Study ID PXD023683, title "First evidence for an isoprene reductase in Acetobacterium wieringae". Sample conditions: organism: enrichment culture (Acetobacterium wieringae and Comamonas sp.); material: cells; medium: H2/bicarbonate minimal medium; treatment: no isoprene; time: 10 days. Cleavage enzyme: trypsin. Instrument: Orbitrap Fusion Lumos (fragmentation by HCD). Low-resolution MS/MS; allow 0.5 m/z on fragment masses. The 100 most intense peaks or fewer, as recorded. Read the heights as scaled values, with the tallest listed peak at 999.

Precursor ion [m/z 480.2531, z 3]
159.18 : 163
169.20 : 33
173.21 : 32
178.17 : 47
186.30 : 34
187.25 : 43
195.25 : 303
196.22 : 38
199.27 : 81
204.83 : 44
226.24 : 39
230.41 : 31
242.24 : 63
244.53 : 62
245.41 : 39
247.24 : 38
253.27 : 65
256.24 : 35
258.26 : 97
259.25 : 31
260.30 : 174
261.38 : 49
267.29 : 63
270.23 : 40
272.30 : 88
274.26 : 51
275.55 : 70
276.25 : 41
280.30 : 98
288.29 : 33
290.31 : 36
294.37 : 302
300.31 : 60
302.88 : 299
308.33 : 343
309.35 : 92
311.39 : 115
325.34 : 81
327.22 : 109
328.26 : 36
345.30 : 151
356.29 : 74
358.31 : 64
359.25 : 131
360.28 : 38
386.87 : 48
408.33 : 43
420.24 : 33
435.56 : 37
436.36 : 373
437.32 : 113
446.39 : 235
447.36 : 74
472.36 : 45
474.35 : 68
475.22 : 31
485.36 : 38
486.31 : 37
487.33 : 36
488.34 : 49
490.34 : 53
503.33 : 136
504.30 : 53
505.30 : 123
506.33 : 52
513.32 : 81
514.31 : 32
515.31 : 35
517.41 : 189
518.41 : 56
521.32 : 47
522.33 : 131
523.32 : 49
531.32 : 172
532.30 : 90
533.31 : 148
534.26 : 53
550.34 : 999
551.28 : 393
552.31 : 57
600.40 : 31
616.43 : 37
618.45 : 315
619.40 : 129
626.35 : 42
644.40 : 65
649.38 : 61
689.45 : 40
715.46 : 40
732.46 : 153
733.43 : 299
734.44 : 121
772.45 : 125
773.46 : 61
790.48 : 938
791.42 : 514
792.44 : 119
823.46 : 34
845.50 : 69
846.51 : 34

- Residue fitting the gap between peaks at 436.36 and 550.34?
  Gap: 113.98 | Match: asparagine (N) | Residue mass: 114.04

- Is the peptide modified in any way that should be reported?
  Nope.

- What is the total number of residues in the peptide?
  Its length is 13 residues.

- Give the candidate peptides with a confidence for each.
  1. GHIQNVGDTAWIK, 0.99

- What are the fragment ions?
  - 159.18: immonium W
- 195.25: b2
- 260.30: y2
- 280.30: a3
- 308.33: b3
- 325.34: b6++
- 436.36: b4
- 437.32: b4 13C
- 446.39: y3
- 447.36: y3 13C
- 517.41: y4
- 518.41: y4 13C
- 522.33: a5
- 533.31: b5-NH3
- 534.26: b5-NH3 13C
- 550.34: b5
- 551.28: b5 13C
- 600.40: y5-H2O
- 618.45: y5
- 619.40: y5 13C
- 649.38: b6
- 733.43: y6
- 734.44: y6 13C
- 772.45: y7-H2O
- 790.48: y7
- 791.42: y7 13C

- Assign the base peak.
  The ion observed at m/z 550.34 is b5. It represents the first 5 residues (GHIQN), charge 1+.